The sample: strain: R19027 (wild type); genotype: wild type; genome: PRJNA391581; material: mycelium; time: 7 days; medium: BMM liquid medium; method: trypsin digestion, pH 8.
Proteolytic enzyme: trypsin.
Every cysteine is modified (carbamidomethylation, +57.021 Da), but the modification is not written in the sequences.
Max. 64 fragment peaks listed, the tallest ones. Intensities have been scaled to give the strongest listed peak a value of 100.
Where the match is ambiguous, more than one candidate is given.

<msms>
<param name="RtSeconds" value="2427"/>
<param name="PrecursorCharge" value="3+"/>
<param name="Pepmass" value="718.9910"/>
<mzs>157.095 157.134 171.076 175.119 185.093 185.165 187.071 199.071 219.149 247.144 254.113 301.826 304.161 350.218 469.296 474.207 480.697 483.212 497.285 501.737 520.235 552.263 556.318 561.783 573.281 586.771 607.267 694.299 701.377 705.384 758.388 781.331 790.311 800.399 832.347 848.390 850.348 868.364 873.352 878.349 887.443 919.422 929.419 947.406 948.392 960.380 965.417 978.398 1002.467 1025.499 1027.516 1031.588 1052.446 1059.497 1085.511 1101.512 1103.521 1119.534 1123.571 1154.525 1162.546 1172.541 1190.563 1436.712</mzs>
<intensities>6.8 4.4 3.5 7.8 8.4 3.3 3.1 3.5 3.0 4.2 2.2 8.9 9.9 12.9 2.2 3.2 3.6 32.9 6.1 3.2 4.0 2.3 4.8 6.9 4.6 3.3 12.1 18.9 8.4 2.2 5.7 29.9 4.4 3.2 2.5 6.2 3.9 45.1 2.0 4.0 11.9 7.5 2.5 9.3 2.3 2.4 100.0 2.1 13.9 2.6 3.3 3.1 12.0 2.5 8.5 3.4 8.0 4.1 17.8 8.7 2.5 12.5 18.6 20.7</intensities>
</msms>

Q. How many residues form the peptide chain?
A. It has 20 residues.

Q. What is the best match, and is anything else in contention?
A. LVHFGFGEDTSPSSSSSEER (very strong)

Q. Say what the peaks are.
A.
  175.119 y1
  185.093 internal-SP
  185.165 a2
  187.071 internal-GE
  304.161 y2
  350.218 b3
  474.207 y9-H2O++
  483.212 y9++
  497.285 b4
  501.737 b9++
  520.235 y4
  552.263 b10++
  586.771 b11-H2O++
  607.267 y5
  694.299 y6
  701.377 b6
  781.331 y7
  850.348 y8-H2O
  868.364 y8
  887.443 b8
  947.406 y9-H2O
  948.392 y9-NH3
  965.417 y9
  1002.467 b9
  1052.446 y10
  1085.511 b10-H2O
  1103.521 b10
  1172.541 b11-H2O

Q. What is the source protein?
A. DAGKc domain-containing protein (SMACR_01011, A0A8S8ZV22), residues 626 to 645.